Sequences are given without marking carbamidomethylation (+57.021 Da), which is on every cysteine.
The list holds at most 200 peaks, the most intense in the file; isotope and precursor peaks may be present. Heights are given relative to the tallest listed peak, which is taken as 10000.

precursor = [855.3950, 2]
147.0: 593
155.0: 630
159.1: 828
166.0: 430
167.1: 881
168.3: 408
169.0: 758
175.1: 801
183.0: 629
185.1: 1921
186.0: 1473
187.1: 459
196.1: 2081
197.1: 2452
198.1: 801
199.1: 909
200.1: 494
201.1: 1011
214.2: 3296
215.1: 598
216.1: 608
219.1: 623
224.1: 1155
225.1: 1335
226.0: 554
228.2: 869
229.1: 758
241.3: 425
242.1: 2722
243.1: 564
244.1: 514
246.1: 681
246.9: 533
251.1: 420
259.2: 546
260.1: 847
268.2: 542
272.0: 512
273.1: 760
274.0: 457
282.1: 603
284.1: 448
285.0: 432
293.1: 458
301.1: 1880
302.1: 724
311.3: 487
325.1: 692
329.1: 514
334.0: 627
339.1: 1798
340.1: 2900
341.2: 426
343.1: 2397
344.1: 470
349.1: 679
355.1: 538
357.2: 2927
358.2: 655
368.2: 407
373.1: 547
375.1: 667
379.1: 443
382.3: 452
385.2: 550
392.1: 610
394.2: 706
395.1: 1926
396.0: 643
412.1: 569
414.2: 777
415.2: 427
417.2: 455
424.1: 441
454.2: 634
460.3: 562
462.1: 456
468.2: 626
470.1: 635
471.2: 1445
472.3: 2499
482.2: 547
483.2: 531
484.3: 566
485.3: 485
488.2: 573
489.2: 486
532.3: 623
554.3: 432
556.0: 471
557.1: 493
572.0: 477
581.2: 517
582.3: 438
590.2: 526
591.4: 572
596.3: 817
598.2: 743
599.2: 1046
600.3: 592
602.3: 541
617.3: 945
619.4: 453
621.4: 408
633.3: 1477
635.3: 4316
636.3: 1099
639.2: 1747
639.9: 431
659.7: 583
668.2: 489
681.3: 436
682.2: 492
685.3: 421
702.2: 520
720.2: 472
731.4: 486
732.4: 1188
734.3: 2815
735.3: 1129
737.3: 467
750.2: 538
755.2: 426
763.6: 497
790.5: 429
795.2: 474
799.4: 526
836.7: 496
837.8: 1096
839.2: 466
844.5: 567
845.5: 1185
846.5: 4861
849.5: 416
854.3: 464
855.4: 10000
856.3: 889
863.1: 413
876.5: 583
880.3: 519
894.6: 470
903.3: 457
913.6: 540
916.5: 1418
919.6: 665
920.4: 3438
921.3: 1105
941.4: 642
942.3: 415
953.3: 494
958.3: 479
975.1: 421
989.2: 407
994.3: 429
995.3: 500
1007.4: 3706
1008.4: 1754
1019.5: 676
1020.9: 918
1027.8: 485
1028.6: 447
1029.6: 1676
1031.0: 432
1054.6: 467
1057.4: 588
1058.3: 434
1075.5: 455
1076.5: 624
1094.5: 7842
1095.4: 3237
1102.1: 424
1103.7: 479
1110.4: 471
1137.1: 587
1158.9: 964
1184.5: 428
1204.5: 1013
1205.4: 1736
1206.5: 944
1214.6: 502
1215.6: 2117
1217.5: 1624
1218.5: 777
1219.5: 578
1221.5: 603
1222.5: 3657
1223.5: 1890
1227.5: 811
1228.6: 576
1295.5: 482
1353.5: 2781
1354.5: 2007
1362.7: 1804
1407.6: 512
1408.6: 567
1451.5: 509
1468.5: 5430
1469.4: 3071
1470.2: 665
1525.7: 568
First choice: QLDMQSSWVYETGR[Label:13C(6)15N(4)]
Certainty: 0.99
Mods: a heavy SILAC label on R14; Elemental formula: C67[13C]6H110N16[15N]4O25S; Monoisotopic mass: 1708.7754 Da; Organism: Homo sapiens; Observed mass: 1708.775 Da
Ions assigned:
m/z 159.1: immonium W
m/z 167.1: y1-18
m/z 185.1: y1
m/z 214.2: a2
m/z 224.1: b2-18 or y2-18
m/z 225.1: b2-17 or y2-17
m/z 242.1: y2 or b2
m/z 325.1: y3-18
m/z 329.1: a3
m/z 339.1: b3-18
m/z 340.1: b3-17
m/z 343.1: y3
m/z 357.2: b3
m/z 358.2: b3 M+1
m/z 470.1: b4-18
m/z 471.2: b4-17
m/z 472.3: y4
m/z 488.2: b4
m/z 598.2: b5-18
m/z 599.2: b5-17
m/z 617.3: y5-18
m/z 635.3: y5
m/z 636.3: y5 M+1
m/z 685.3: b6-18
m/z 734.3: y6
m/z 735.3: y6 M+1
m/z 846.5: p-18^2
m/z 920.4: y7
m/z 921.3: y7 M+1
m/z 958.3: b8-18
m/z 1007.4: y8
m/z 1008.4: y8 M+1
m/z 1057.4: b9-18
m/z 1075.5: b9
m/z 1076.5: y9-18
m/z 1094.5: y9
m/z 1095.4: y9 M+1
m/z 1204.5: y10-18
m/z 1221.5: b10-17
m/z 1222.5: y10
m/z 1223.5: y10 M+1
m/z 1353.5: y11
m/z 1354.5: y11 M+1
m/z 1468.5: y12
m/z 1469.4: y12 M+1

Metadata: Species: Homo sapiens. The mass spectrometer was Orbitrap Fusion. Fragment tolerance: 0.5 m/z.